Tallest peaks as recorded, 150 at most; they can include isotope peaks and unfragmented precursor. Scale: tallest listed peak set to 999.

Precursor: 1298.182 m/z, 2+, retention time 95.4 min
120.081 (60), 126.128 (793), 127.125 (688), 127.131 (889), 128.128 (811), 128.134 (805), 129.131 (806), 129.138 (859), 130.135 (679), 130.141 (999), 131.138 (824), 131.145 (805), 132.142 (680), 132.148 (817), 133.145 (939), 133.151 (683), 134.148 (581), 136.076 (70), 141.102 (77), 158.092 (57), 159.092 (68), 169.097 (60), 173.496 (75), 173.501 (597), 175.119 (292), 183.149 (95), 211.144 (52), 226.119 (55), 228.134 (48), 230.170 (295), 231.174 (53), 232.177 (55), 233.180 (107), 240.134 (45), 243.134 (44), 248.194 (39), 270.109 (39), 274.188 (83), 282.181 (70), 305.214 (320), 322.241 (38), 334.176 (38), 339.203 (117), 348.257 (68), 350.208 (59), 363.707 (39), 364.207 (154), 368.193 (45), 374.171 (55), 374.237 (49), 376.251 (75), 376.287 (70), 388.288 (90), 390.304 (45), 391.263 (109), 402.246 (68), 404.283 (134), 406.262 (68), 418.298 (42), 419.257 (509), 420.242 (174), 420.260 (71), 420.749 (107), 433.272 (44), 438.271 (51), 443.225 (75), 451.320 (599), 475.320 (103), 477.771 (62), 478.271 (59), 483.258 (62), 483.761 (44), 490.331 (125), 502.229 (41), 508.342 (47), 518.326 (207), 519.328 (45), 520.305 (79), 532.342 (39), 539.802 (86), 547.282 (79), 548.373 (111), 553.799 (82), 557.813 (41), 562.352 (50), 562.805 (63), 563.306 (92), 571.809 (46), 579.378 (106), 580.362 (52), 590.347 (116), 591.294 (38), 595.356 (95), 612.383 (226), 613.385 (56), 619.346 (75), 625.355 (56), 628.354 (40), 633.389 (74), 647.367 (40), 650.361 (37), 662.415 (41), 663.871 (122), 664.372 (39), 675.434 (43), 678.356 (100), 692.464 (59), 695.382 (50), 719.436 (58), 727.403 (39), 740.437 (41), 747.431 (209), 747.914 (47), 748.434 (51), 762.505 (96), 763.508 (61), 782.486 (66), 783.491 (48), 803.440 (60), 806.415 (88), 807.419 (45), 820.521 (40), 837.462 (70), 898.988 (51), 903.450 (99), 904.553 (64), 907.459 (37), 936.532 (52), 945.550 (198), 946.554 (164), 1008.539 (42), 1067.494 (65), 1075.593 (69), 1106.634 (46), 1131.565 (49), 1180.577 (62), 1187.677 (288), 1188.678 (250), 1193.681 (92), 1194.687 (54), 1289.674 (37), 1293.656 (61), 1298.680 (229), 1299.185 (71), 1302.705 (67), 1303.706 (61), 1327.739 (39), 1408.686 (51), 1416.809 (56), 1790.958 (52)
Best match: (+304.21)-NVC(+57.02)QTC(+57.02)LLDLEYGLPIQVR
Assignment confidence: high
Modified residues: a TMTpro tag on the N-terminus, carbamidomethylation on C3 and carbamidomethylation on C6
Share of listed intensity explained: 68%
Bond coverage: 15 of 18
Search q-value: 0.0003
Source protein: Pre-mRNA-splicing factor RBM22 (Rbm22, Q4V7D7)
Species: Rattus norvegicus
Measured neutral mass: 2594.349 Da
Stretches of unproven order: L10-E11, G13-L14, P15-I16
Ions assigned:
126.128	tag reporter
127.125	tag reporter
127.131	tag reporter
128.128	tag reporter
128.134	tag reporter
129.131	tag reporter
129.138	tag reporter
130.135	tag reporter
130.141	tag reporter
131.138	tag reporter
131.145	tag reporter
132.142	tag reporter
132.148	tag reporter
133.145	tag reporter
133.151	tag reporter
134.148	tag reporter
136.076	Y immonium
158.092	y1-NH3
175.119	y1
274.188	y2
305.214	whole tag
334.176	internal YGL
339.203	internal PIQ
391.263	a1
402.246	y3
419.257	b1
420.260	b1 iso1
438.271	internal PIQV
490.331	a2
502.229	internal C(+57.02)LLD
518.326	b2
519.328	b2 iso1
595.356	y5-NH3
612.383	y5
613.385	y5 iso1
650.361	a3
678.356	b3
782.486	y7
783.491	y7 iso1
806.415	b4
807.419	b4 iso1
907.459	b5
945.550	y8
946.554	y8 iso1
1067.494	b6
1180.577	b7
1187.677	y10
1188.678	y10 iso1
1289.674	p-NH3²⁺
1293.656	b8
1302.705	y11
1303.706	y11 iso1
1408.686	b9

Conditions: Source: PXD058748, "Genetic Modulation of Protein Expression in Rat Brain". Organism: Rattus norvegicus. Recorded for this sample: material: whole brain. Proteins were proteolysed with trypsin. Peptides were fragmented with HCD and the spectra were recorded on Orbitrap Fusion.